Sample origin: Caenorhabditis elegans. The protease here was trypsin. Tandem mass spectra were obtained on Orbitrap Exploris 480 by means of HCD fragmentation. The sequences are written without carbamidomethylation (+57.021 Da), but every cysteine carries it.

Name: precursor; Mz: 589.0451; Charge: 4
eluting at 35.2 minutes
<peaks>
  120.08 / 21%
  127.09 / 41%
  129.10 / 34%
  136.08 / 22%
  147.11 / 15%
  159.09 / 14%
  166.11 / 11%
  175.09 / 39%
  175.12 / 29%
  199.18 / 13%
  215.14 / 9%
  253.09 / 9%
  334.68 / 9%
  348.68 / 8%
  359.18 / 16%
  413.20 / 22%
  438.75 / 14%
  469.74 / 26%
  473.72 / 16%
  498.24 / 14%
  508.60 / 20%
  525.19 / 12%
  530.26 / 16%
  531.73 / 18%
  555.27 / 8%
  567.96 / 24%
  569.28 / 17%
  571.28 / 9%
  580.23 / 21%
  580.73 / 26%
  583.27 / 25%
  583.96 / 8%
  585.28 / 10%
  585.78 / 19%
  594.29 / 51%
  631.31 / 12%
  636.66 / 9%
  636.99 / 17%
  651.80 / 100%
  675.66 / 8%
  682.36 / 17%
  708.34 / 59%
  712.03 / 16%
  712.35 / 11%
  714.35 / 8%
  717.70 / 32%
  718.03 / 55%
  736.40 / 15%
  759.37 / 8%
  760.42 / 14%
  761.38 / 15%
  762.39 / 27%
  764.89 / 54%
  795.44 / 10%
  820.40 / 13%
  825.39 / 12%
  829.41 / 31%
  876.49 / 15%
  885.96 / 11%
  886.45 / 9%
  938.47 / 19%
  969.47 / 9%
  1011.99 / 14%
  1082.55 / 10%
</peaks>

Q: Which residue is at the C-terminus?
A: Arginine, written R.

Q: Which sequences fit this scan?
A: AMKDHLELIDQLNDEQERR - confident, 99%

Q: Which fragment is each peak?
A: y1 175.12 | y2++ 166.11 | y5++ 359.18 | y7++ 473.72 | y8++ 530.26 | y9++ 594.29 | y10++ 651.80 | y11++ 708.34 | y12++ 764.89 | y13++ 829.41 | y14++ 885.96 | y15+++ 636.66 | y17+++ 717.70 | y18++++ 571.28 | b5 583.27 | b6++ 348.68 | b7 825.39 | b7++ 413.20 | b8 938.47 | b8++ 469.74 | b13++ 761.38 | y9-H2O++ 585.28 | y9-NH3++ 585.78 | y13-H2O++ 820.40 | a2 175.09 | a5 555.27 | int(DH) 253.09 | y17+++ 13C 718.03